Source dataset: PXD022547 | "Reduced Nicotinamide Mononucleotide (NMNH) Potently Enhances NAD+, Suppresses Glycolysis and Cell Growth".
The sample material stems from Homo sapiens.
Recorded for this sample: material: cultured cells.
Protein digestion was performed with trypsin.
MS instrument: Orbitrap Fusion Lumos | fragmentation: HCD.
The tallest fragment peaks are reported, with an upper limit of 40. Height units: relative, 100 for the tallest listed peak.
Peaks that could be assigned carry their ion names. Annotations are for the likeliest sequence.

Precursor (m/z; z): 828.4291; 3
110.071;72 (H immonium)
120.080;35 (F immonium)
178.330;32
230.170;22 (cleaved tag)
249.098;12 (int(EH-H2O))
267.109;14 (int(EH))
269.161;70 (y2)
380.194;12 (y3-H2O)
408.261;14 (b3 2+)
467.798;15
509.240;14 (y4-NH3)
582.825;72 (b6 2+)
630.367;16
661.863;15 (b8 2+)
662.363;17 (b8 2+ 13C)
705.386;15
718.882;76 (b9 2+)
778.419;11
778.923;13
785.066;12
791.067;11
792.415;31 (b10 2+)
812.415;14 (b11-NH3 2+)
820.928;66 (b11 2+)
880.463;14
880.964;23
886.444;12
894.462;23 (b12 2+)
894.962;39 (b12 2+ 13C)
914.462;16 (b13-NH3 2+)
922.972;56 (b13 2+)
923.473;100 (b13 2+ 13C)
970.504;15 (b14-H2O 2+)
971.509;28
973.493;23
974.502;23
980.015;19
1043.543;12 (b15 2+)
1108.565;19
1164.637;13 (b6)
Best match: [+229.1629]-K[+229.1629]NNFSDTGNFGFGIQEHI, confident, 99%
PTMs: a TMT 6/10/11-plex tag on the N-terminus and a TMT 6/10/11-plex tag on K1
Elemental formula: C106[13C]8H169N27[15N]2O33
Share of listed intensity explained: 74%
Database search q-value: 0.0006
Protein: Large ribosomal subunit protein uL5 (RPL11, P62913)
Taxon: Homo sapiens
Measured neutral mass: 2482.265 Da
Specificity: one end was not made by the enzyme
Stretches of unproven order: K1-N3, F4-D6, T7-G8, I14-Q15, H17-I18